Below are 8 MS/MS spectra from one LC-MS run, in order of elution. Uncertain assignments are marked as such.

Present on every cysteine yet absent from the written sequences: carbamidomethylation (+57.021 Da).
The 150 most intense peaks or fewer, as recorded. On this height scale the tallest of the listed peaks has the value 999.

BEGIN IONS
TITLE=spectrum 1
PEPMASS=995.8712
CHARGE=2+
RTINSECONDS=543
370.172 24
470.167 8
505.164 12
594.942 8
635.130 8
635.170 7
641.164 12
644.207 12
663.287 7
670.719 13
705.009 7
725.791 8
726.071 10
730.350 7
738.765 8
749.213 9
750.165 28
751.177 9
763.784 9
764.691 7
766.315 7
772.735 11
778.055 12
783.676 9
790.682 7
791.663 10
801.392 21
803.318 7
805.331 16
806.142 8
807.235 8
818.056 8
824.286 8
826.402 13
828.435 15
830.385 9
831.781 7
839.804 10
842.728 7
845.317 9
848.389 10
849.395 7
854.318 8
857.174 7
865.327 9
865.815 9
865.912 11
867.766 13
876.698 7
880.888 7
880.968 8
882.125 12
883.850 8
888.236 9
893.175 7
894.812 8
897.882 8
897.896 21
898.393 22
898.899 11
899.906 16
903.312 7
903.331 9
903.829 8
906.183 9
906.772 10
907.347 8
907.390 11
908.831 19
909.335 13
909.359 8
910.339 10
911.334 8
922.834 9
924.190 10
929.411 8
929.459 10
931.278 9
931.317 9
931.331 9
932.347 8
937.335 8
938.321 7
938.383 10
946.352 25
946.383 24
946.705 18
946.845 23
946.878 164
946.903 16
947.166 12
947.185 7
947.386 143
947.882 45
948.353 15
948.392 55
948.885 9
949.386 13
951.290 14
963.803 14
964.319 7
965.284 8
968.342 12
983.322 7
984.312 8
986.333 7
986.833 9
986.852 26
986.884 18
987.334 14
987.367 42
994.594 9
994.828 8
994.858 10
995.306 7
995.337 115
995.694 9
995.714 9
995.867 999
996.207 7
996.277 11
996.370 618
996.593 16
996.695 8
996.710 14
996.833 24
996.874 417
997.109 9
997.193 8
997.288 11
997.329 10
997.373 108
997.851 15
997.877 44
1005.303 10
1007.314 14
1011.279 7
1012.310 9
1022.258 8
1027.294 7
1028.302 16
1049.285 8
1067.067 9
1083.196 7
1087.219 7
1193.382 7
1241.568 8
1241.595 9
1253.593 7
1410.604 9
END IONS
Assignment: KGS(+79.97)DS(+79.97)DPSQEAHSQTEK, very likely, 90%
Explained intensity: 8% | Backbone bonds with an ion: 3 of 16
Fragment matches:
  370.172 b4-H3PO4
  750.165 b6
  854.318 y15-H3PO4^2+
  894.812 y15-NH3^2+
  903.331 y15^2+
  903.829 y15^2+ isotope
  922.834 b16^2+
  946.878 precursor-H3PO4^2+
  986.884 precursor-H2O^2+
  987.367 precursor-NH3^2+
  1241.568 y11

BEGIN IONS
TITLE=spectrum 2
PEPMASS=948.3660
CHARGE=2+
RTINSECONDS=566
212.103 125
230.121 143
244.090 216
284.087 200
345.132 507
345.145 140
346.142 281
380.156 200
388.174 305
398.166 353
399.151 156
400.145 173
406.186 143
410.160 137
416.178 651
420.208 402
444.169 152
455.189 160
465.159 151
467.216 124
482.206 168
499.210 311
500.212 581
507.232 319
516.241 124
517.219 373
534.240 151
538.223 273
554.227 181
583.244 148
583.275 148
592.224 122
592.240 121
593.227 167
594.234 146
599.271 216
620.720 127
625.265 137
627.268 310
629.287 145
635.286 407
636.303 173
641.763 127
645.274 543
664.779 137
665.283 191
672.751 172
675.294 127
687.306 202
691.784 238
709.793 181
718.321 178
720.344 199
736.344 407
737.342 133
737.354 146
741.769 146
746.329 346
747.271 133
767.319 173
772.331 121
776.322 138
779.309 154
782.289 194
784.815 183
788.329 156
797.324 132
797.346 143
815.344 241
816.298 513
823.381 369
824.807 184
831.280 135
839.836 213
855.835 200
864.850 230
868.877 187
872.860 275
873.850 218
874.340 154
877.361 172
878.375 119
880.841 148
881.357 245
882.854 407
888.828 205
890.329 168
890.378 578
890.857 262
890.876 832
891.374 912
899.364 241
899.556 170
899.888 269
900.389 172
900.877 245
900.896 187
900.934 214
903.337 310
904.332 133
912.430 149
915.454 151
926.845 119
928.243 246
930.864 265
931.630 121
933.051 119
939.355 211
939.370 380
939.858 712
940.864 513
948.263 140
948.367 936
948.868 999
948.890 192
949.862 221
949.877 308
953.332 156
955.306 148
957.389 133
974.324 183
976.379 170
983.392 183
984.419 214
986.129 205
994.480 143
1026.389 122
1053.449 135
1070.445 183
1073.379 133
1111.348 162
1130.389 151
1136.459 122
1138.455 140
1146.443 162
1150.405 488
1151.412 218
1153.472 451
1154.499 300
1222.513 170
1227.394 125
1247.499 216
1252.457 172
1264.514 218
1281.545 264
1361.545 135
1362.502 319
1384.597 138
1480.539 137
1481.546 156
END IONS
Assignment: TQDATQTS(+79.97)CSTQSDASK, likely, 75%; alternatively TQDATQT(+79.97)SCSTQSDASK, long shot, 20%
Too few site-determining ions to place the modification firmly.
Source protein: Prostaglandin E2 receptor EP2 subtype (PTGER2, P43116) | Location: 338-354
Fragment matches (best match):
  212.103 b2-H2O
  345.145 b3
  398.166 b4-H2O
  399.151 b4-NH3
  416.178 b4
  420.208 y4
  499.210 b5-H2O
  507.232 y5
  517.219 b5
  627.268 b6-H2O
  635.286 y6
  645.274 b6
  691.784 y13-H3PO4^2+
  718.321 y7-H2O
  736.344 y7
  737.342 y7 isotope
  746.329 b7
  784.815 y15-H3PO4^2+
  815.344 b8-H3PO4
  823.381 y8
  824.807 y15-H2O^2+
  888.828 y16-H2O^2+
  899.364 precursor-H3PO4^2+
  939.370 precursor-H2O^2+
  939.858 precursor-NH3^2+
  948.367 precursor^2+
  948.868 precursor^2+ isotope
  983.392 y9
  1150.405 y10
  1151.412 y10 isotope
  1153.472 y11-H3PO4
  1281.545 y12-H3PO4
  1362.502 y12-NH3
  1480.539 y13
  1481.546 y13 isotope

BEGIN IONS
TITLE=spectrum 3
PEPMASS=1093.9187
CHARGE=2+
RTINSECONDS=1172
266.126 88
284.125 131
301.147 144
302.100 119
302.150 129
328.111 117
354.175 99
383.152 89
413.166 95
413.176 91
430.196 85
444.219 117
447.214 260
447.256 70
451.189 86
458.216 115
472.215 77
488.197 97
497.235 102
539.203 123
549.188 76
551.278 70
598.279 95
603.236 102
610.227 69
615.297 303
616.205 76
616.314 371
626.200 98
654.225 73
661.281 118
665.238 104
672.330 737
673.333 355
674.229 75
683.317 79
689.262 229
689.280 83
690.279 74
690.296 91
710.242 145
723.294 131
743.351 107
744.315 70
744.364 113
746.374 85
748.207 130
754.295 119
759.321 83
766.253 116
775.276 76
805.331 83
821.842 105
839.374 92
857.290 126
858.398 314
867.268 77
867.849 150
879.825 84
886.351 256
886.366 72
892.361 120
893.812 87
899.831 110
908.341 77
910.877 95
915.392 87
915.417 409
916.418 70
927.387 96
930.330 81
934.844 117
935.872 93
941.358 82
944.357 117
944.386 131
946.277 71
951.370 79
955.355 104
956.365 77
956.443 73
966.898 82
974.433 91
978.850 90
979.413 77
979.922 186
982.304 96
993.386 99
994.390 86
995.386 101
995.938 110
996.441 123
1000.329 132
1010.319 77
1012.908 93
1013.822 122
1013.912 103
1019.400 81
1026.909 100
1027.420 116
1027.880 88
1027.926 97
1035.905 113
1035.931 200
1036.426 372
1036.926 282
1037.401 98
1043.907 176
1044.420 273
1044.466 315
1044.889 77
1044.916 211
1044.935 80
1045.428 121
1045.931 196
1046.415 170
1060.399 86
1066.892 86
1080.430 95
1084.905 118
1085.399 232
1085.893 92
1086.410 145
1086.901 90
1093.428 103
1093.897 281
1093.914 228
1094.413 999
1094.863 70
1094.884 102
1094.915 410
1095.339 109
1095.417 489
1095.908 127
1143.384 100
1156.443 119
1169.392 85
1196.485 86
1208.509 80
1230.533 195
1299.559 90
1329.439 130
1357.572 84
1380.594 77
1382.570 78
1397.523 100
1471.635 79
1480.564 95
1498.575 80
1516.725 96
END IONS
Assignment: NSVEGDSTS(+79.97)DAEGDAGPAGQDK, very likely, 95%
Explained intensity: 29% | Backbone bonds with an ion: 12 of 21 | Source protein: Isoform 2 of TRAF3-interacting protein 1 (TRAF3IP1, Q8TDR0-2) | Location: 351-372
Fragment matches:
  284.125 b3-NH3
  301.147 b3
  302.100 int. EGD
  354.175 int. PAGQ
  413.166 b4-NH3
  430.196 b4
  447.214 y4
  598.279 y6-NH3
  615.297 y6
  661.281 a7
  672.330 y7
  673.333 y7 isotope
  689.280 b7
  690.279 b7 isotope
  744.315 y16-H3PO4^2+
  858.398 y9
  915.417 y10
  916.418 y10 isotope
  934.844 y19-H2O^2+
  944.386 y20-H3PO4^2+
  993.386 y20^2+
  1027.880 y21-H2O^2+
  1044.466 y11
  1044.935 precursor-H3PO4^2+
  1045.428 precursor-H3PO4^2+ isotope
  1045.931 precursor-H3PO4^2+ 2nd isotope
  1084.905 precursor-H2O^2+
  1085.399 precursor-NH3^2+
  1085.893 precursor-NH3^2+ isotope
  1143.384 b11
  1230.533 y13
  1299.559 y14-H3PO4
  1329.439 b13
  1397.523 y14
  1480.564 y15-H2O
  1498.575 y15

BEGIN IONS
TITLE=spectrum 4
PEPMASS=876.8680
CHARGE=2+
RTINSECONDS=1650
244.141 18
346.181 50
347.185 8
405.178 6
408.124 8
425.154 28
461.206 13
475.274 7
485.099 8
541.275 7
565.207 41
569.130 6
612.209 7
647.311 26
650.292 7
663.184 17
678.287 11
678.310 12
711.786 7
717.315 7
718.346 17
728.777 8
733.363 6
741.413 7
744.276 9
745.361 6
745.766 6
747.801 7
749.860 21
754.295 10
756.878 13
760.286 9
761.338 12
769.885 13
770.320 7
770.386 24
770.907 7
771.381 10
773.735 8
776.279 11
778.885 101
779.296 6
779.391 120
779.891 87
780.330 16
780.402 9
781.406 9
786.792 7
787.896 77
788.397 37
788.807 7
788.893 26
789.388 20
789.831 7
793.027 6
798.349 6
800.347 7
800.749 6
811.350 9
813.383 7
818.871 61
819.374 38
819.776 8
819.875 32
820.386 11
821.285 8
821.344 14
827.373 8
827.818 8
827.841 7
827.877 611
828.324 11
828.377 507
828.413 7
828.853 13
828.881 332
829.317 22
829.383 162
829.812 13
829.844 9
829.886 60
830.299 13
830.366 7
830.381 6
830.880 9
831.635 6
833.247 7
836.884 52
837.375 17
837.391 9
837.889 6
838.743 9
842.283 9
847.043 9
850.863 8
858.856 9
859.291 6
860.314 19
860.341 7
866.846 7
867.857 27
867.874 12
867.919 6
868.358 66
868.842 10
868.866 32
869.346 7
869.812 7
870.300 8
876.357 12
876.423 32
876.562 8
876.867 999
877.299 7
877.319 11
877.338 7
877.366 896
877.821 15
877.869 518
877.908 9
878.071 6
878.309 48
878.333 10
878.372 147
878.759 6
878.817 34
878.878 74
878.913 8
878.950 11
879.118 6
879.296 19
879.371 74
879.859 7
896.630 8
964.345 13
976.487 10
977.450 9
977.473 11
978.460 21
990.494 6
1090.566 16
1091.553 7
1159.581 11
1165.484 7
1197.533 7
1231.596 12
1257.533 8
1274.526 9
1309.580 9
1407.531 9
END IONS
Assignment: S(+79.97)RTAS(+79.97)LTSAASVDGNR, toss-up, 55%; alternatively SRT(+79.97)AS(+79.97)LTSAASVDGNR, toss-up, 40%
Too few site-determining ions to place the modification firmly.
Source protein: Protein NDRG2 (NDRG2, Q9UN36) | Location: 328-343
Fragment matches (best match):
  346.181 y3
  347.185 y3 isotope
  408.124 b3-NH3
  425.154 b3
  461.206 y4
  565.207 b5-H3PO4
  647.311 y6
  663.184 b5
  678.287 b6-H3PO4
  718.346 y7
  776.279 b6
  827.877 precursor-H3PO4^2+
  828.377 precursor-H3PO4^2+ isotope
  828.881 precursor-H3PO4^2+ 2nd isotope
  829.383 precursor-H3PO4^2+ 3rd isotope
  859.291 b7-H2O
  867.857 precursor-H2O^2+
  868.358 precursor-NH3^2+
  868.866 precursor-NH3^2+ isotope
  876.867 precursor^2+
  964.345 b8
  977.473 y10
  1090.566 y11
  1159.581 y12-H3PO4
  1257.533 y12
  1274.526 b12-H2O
  1309.580 b13-H3PO4
  1407.531 b13

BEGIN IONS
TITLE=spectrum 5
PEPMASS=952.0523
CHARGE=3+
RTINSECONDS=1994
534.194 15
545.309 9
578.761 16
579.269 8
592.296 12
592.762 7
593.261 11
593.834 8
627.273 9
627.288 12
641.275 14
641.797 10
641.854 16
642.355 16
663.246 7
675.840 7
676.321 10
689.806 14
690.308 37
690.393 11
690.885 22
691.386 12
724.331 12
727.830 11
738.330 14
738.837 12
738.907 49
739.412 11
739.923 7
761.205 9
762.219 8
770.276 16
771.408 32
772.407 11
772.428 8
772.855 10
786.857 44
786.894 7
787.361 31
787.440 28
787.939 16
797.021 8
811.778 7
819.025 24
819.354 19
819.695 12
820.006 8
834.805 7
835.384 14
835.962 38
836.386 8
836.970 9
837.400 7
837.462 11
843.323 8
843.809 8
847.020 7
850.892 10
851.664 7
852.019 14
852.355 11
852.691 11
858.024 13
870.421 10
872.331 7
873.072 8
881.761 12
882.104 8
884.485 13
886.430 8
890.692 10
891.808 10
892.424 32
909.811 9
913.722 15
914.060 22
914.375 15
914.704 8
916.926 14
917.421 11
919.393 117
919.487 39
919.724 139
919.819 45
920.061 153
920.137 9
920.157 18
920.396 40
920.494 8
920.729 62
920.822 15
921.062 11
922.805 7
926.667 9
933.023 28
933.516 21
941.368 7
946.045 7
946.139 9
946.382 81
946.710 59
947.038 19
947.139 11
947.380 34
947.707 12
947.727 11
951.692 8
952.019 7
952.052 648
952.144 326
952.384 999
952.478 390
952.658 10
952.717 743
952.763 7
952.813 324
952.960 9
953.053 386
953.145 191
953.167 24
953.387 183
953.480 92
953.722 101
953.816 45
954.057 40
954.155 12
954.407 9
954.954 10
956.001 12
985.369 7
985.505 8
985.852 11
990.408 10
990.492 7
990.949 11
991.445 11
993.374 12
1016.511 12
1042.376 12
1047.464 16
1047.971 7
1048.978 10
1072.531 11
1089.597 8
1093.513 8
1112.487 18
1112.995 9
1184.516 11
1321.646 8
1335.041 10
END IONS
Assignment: WDS(+79.97)YENFNQHHEDSVDGSLTHTR, likely, 70%; alternatively WDSY(+79.97)ENFNQHHEDSVDGSLTHTR, long shot, 15%; alternatively another sequence or form, long shot, 15%
Too few site-determining ions to place the modification firmly.
Source protein: Tensin-2 (TNS2, Q63HR2) | Location: 453-475
Fragment matches (best match):
  534.194 b4-H3PO4
  663.246 b5-H3PO4
  761.205 b5
  771.408 y7
  772.407 y7 isotope
  786.857 y14-H2O^2+
  787.361 y14-H2O^2+ isotope
  850.892 y15-H2O^2+
  886.430 y8
  891.808 b13^2+
  916.926 y16^2+
  917.421 y16^2+ isotope
  919.393 precursor-H3PO4^3+
  919.724 precursor-H3PO4^3+ isotope
  920.061 precursor-H3PO4^3+ 2nd isotope
  920.396 precursor-H3PO4^3+ 3rd isotope
  946.045 precursor-H2O^3+
  946.382 precursor-NH3^3+
  946.710 precursor-NH3^3+ isotope
  947.038 precursor-NH3^3+ 2nd isotope
  947.380 precursor-NH3^3+ 3rd isotope
  952.052 precursor^3+
  952.384 precursor^3+ isotope
  952.717 precursor^3+ 2nd isotope
  985.505 y9
  993.374 b16-H3PO4^2+
  1042.376 b16^2+
  1047.464 y18^2+
  1047.971 y18^2+ isotope
  1072.531 y10
  1184.516 y20-H2O^2+

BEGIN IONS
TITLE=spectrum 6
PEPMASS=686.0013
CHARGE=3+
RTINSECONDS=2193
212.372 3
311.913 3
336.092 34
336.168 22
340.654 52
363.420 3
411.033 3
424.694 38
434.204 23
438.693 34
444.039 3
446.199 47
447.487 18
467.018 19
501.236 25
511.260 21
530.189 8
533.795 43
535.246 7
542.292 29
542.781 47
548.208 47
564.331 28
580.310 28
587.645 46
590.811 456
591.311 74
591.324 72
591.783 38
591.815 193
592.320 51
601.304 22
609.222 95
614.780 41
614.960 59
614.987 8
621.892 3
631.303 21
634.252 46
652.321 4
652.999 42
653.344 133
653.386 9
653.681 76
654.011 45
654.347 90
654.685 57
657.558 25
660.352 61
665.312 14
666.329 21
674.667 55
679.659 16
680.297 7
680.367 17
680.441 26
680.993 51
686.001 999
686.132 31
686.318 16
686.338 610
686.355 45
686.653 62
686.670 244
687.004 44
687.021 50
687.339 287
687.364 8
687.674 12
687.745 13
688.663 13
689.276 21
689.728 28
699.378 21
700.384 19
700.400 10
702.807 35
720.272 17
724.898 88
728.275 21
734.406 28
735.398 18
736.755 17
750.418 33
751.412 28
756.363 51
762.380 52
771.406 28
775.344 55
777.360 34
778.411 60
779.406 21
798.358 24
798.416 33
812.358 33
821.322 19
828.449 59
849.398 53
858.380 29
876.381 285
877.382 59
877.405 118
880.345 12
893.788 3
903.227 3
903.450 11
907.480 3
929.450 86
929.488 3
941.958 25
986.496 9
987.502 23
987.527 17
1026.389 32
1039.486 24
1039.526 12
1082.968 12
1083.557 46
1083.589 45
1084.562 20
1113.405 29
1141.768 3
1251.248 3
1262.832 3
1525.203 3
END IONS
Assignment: TPKDS(+79.97)PGIPPSAGAHQLFR, likely, 80%; alternatively T(+79.97)PKDSPGIPPSAGAHQLFR, long shot, 10%
Too few site-determining ions to place the modification firmly.
Source protein: Ribosomal protein S6 kinase alpha-1 (RPS6KA1, Q15418) | Location: 359-377
Fragment matches (best match):
  438.693 b8^2+
  542.292 y10^2+
  590.811 y11^2+
  591.311 y11^2+ isotope
  609.222 b5
  614.780 b12^2+
  652.321 y18^3+
  653.344 precursor-H3PO4^3+
  653.681 precursor-H3PO4^3+ isotope
  654.011 precursor-H3PO4^3+ 2nd isotope
  654.347 precursor-H3PO4^3+ 3rd isotope
  665.312 b7-H3PO4
  686.001 precursor^3+
  686.338 precursor^3+ isotope
  686.670 precursor^3+ 2nd isotope
  687.004 precursor^3+ 3rd isotope
  762.380 b16-H3PO4^2+
  771.406 y6
  778.411 b8-H3PO4
  828.449 y7
  858.380 b8-H2O
  876.381 b8
  877.382 b8 isotope
  929.450 y17^2+
  986.496 y9
  1083.557 y10
  1084.562 y10 isotope

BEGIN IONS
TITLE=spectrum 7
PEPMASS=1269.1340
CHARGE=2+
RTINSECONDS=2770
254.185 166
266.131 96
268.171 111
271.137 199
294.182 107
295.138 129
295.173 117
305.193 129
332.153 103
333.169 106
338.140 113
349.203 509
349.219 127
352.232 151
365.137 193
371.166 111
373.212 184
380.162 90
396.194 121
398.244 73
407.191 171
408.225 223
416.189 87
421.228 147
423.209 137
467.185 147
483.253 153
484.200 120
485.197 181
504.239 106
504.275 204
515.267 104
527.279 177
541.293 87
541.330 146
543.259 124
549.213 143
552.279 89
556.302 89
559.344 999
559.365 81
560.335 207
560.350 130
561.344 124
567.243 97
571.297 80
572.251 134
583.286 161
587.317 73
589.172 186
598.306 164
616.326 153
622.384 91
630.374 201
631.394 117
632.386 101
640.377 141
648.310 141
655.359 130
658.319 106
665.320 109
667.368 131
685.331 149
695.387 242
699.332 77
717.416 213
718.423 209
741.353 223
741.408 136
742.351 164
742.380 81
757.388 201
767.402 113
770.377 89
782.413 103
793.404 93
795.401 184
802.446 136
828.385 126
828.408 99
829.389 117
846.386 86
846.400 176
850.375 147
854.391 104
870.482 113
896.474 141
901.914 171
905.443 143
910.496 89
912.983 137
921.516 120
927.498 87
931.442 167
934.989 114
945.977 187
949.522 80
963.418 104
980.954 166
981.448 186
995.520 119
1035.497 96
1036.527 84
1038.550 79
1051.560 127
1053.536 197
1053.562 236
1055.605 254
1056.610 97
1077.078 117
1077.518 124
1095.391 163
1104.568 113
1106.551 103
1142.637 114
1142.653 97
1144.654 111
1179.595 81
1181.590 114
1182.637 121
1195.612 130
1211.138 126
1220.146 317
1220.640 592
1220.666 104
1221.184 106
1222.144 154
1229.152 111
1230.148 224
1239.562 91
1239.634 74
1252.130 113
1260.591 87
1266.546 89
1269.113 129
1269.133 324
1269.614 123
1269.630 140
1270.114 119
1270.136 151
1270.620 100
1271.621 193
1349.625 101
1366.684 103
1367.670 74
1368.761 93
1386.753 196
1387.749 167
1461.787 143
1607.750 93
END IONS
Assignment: TGQAGSLSGS(+79.97)PKPFSPQLSAPITTK, toss-up, 60%; alternatively TGQAGSLS(+79.97)GSPKPFSPQLSAPITTK, long shot, 15%; alternatively T(+79.97)GQAGSLSGSPKPFSPQLSAPITTK, long shot, 10%; alternatively another sequence or form, long shot, 15%
Too few site-determining ions to place the modification firmly.
Source protein: MYND-type zinc finger-containing chromatin reader ZMYND8 (ZMYND8, Q9ULU4) | Location: 481-505
Fragment matches (best match):
  349.203 y3
  485.197 b6-NH3
  527.279 b12-H3PO4^2+
  541.330 y5-H2O
  559.344 y5
  560.350 y5 isotope
  567.243 b12-H2O^2+
  630.374 y6
  717.416 y7
  741.353 b9-H2O
  742.351 b9-H2O isotope
  828.385 b10-H3PO4
  829.389 b10-H3PO4 isotope
  854.391 b17^2+
  901.914 b18-H2O^2+
  905.443 b19-H3PO4^2+
  912.983 y18-H3PO4^2+
  980.954 b20-H2O^2+
  981.448 b20-H2O^2+ isotope
  1053.536 b12-H3PO4
  1055.605 y10
  1056.610 y10 isotope
  1077.078 y22-H3PO4^2+
  1142.637 y11
  1181.590 y23-NH3^2+
  1220.146 precursor-H3PO4^2+
  1220.640 precursor-H3PO4^2+ isotope
  1269.133 precursor^2+
  1269.630 precursor^2+ isotope
  1270.136 precursor^2+ 2nd isotope
  1368.761 y13-H2O
  1386.753 y13
  1387.749 y13 isotope

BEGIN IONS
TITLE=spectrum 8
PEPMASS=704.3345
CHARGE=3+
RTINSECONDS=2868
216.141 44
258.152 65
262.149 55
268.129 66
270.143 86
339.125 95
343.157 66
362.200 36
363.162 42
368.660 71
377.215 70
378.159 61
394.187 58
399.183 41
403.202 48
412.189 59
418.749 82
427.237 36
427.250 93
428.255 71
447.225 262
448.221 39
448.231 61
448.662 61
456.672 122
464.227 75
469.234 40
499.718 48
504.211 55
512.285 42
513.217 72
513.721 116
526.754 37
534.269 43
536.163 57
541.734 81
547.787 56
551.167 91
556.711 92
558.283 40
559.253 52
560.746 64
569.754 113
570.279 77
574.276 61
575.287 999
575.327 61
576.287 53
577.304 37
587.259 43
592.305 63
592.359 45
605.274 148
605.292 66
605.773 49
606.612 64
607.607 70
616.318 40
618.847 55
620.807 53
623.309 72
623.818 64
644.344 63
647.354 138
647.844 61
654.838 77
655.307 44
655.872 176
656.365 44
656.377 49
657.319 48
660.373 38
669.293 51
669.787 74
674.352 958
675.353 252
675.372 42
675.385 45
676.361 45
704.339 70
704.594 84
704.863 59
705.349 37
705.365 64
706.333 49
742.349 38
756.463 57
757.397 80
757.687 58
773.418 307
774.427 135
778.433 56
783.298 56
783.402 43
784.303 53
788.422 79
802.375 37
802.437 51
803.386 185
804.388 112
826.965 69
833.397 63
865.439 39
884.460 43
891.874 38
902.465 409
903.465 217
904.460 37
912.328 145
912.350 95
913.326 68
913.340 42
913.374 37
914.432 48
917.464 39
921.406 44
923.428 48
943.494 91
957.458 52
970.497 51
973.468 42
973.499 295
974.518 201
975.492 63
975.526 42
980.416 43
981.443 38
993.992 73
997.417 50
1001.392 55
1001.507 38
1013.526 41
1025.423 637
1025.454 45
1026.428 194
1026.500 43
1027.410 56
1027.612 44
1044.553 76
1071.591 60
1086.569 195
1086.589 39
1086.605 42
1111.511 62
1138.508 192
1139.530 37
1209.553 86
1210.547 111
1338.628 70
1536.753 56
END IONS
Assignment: TRTS(+79.97)QEELLAEVVQGQSR, toss-up, 60%; alternatively TRT(+79.97)SQEELLAEVVQGQSR, long shot, 25%; alternatively T(+79.97)RTSQEELLAEVVQGQSR, long shot, 10%
Too few site-determining ions to place the modification firmly.
Source protein: Zinc finger CCCH domain-containing protein 14 (ZC3H14, Q6PJT7) | Location: 387-404
Fragment matches (best match):
  258.152 b2
  262.149 y2
  427.250 int. ELLA
  447.225 y4
  448.231 y4 isotope
  456.672 b7^2+
  464.227 b8-H3PO4^2+
  504.211 b8-H2O^2+
  513.217 b8^2+
  560.746 b9-H2O^2+
  569.754 b9^2+
  575.287 y5
  576.287 y5 isotope
  605.274 b10^2+
  605.773 b10^2+ isotope
  620.807 b11-H3PO4^2+
  657.319 y6-NH3
  669.787 b11^2+
  674.352 y6
  675.353 y6 isotope
  676.361 y6 2nd isotope
  704.339 precursor^3+
  773.418 y7
  774.427 y7 isotope
  783.298 b6
  784.303 b6 isotope
  884.460 y8-H2O
  902.465 y8
  903.465 y8 isotope
  912.350 b7
  973.499 y9
  1025.423 b8
  1026.428 b8 isotope
  1086.569 y10
  1138.508 b9
  1209.553 b10
  1210.547 b10 isotope

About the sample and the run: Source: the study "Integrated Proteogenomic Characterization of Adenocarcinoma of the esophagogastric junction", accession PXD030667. The sample was obtained from Homo sapiens. Enzyme: trypsin. Analysis was carried out on autoflex.